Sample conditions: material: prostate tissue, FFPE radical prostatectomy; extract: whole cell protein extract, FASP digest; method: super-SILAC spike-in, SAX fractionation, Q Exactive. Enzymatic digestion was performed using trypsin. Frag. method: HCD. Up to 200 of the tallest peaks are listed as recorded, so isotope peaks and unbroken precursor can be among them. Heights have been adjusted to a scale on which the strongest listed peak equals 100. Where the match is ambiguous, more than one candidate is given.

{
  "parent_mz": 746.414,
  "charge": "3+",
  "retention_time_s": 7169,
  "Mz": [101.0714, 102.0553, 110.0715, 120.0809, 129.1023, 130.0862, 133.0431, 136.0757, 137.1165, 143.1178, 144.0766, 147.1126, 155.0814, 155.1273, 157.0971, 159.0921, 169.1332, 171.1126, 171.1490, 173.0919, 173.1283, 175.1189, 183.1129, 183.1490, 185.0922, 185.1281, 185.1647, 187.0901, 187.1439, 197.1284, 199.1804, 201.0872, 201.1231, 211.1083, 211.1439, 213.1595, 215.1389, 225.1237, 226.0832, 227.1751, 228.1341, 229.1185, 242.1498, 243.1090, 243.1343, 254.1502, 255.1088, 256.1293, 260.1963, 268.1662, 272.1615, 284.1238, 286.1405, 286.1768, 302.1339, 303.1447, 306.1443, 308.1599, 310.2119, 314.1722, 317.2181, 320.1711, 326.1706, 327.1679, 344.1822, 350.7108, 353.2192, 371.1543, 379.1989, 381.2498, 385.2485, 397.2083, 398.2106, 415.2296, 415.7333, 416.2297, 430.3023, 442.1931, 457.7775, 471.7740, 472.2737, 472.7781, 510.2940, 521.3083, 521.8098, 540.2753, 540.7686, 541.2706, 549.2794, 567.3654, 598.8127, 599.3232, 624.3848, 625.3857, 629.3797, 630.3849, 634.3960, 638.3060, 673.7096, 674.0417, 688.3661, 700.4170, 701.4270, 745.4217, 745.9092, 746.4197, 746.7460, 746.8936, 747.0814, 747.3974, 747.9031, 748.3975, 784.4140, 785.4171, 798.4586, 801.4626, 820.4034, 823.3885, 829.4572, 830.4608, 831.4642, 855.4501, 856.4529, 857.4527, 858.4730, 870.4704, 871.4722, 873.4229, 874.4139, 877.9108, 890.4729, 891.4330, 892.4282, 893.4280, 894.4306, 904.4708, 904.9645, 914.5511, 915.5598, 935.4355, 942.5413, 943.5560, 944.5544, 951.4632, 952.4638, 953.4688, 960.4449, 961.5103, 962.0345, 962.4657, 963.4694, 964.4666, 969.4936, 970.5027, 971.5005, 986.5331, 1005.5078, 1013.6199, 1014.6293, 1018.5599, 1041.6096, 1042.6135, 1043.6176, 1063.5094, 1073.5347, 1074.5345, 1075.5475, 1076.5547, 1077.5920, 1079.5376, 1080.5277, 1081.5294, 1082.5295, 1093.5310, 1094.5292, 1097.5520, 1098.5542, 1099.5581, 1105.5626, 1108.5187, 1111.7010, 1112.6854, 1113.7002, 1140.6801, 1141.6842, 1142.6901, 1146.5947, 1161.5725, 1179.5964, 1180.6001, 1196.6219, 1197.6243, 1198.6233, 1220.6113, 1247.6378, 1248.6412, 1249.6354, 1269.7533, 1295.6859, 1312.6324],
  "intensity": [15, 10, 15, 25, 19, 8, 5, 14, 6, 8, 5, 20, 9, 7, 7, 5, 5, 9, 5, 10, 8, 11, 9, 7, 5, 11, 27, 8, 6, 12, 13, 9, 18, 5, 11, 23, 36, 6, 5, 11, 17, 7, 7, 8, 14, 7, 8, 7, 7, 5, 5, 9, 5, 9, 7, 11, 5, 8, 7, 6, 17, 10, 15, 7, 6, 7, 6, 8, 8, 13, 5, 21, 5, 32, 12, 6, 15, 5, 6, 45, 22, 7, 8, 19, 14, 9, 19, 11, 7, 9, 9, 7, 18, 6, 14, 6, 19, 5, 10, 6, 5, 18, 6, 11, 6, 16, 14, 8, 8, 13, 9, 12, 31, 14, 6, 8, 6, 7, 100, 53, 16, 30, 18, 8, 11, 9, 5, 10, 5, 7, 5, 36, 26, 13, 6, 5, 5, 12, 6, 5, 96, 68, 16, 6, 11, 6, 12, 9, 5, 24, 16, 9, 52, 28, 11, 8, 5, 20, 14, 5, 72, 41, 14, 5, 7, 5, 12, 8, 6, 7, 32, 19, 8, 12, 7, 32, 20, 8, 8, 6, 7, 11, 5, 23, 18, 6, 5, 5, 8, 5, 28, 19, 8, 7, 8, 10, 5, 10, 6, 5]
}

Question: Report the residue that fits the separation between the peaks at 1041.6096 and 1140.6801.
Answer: Gap 99.0705: valine (V), residue mass 99.0684.

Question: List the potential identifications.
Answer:
1. YRPLVAELVVQNAC[+57.0215]GHLGLK (confidence 99%)

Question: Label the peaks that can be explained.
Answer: immonium Q = 101.0714; immonium E = 102.0553; immonium H = 110.0715; y1-18 = 129.1023; y1-17 = 130.0862; immonium C(cam) = 133.0431; immonium Y = 136.0757; int. VA-28 = 143.1178; y1 = 147.1126; int. VA = 171.1126; int. AE-28 = 173.0919; int. PL-28 = 183.1490; int. LV-28 = 185.1647; int. AE = 201.0872; int. PL = 211.1439; int. LV = 213.1595; int. EL-28 = 215.1389; int. EL-18 = 225.1237; int. VQ = 228.1341; int. QN = 243.1090; int. EL = 243.1343; y2 = 260.1963; b2-17 = 303.1447; int. PLV = 310.2119; int. AEL = 314.1722; y3 = 317.2181; b2 = 320.1711; b6^2 = 350.7108; int. PLVA = 381.2498; b7^2 = 415.2296; b7^2 isotope = 415.7333; y4 = 430.3023; b8^2 = 471.7740; b8^2 isotope = 472.2737; b8^2 2nd isotope = 472.7781; int. PLVAE = 510.2940; b9^2 = 521.3083; b9^2 isotope = 521.8098; y10-17^2 = 540.7686; y10-17^2 isotope = 541.2706; y10^2 = 549.2794; y5 = 567.3654; y11^2 = 598.8127; y6 = 624.3848; y6 isotope = 625.3857; b5 = 629.3797; b5 isotope = 630.3849; b6 = 700.4170; y7 = 784.4140; y7 isotope = 785.4171; a7 = 801.4626; b7 = 829.4572; b7 isotope = 830.4608; b7 2nd isotope = 831.4642; y8 = 855.4501; y8 isotope = 856.4529; y8 2nd isotope = 857.4527; b16^2 = 904.4708; b16^2 isotope = 904.9645; a8 = 914.5511; a8 isotope = 915.5598; b8 = 942.5413; y9-17 = 952.4638; y9-17 isotope = 953.4688; y9 = 969.4936; y9 isotope = 970.5027; y9 2nd isotope = 971.5005; a9 = 1013.6199; a9 isotope = 1014.6293; b9 = 1041.6096; b9 isotope = 1042.6135; b9 2nd isotope = 1043.6176; y10-17 = 1080.5277; y10-17 isotope = 1081.5294; y10-17 2nd isotope = 1082.5295; y10 = 1097.5520; y10 isotope = 1098.5542; y10 2nd isotope = 1099.5581; a10 = 1112.6854; b10 = 1140.6801; b10 isotope = 1141.6842; b10 2nd isotope = 1142.6901; y11-17 = 1179.5964; y11-17 isotope = 1180.6001; y11 = 1196.6219; y11 isotope = 1197.6243; y11 2nd isotope = 1198.6233; y12 = 1295.6859

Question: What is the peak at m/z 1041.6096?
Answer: Peak at m/z 1041.6096, assigned b9: the first 9 residues (YRPLVAELV), charge 1+.

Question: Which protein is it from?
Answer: Protein LRATD1 (LRATD1, Q96KN4), residues 184 to 203.